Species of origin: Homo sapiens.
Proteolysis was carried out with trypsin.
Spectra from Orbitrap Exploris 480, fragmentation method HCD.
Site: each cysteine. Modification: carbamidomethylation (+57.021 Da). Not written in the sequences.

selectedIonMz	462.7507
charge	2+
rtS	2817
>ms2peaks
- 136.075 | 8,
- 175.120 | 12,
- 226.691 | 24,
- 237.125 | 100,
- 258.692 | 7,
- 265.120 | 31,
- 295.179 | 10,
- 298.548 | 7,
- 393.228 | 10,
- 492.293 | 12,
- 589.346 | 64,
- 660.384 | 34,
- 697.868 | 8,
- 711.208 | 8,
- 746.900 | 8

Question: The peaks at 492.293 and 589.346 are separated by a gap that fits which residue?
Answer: Spacing 97.053 -> proline (P), residue mass 97.053.

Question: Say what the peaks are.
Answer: 237.125: a2+; 589.346: y5+; 660.384: y6+; 265.120: b2+; 175.120: y1+; 492.293: y4+; 295.179: y5++; 393.228: y3+; 136.075: imm. Y

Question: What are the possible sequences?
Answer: TYAPVAFR (99%)